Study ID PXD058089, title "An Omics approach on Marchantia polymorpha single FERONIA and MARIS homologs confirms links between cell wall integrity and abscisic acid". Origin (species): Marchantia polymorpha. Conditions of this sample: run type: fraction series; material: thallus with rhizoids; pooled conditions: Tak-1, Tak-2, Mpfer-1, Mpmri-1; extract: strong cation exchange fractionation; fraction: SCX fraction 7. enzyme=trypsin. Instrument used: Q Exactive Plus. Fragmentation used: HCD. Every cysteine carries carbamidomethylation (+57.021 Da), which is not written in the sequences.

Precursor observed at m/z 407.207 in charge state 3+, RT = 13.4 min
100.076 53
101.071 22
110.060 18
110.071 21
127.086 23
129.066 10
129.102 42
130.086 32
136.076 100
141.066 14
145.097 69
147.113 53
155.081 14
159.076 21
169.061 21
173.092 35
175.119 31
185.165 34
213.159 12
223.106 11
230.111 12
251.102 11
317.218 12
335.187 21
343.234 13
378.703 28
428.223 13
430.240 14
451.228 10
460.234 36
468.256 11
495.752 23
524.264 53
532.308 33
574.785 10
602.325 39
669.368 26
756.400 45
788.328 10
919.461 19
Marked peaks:
| m/z | ion |
|---|---|
| 147.113 | y1 +K |
| 317.218 | y3 +GI |
| 532.308 | y5 +SQ |
| 669.368 | y6 +H |
| 335.187 | y6++ |
| 756.400 | y7 +S |
| 378.703 | y7++ |
| 919.461 | y8 +Y |
| 460.234 | y8++ |
| 495.752 | y9++ +A |
| 524.264 | y10++ +G |
| 574.785 | y11++ +T |
| 173.092 | b2 +AT |
| 230.111 | b3 +G |
| 129.102 | y1-H2O |
| 130.086 | y1-NH3 |
| 451.228 | y8-H2O++ |
| 155.081 | b2-H2O |
| 145.097 | a2 |
| 129.066 | internal-GA |
| 141.066 | internal-TG-H2O |
| 159.076 | internal-TG |
| 223.106 | internal-YS-CO |
| 251.102 | internal-YS |
| 101.071 | imm(Q) |
| 110.071 | imm(H) |
| 136.076 | imm(Y) |
ID: ATGAYSHSQGIK
Conf.: 99%
Formula: C52H82N16O18 | Matched intensity: 73% | From protein: alanine transaminase (AXG93_4620s2190, A0A176VX62) | Protein's organism: Marchantia polymorpha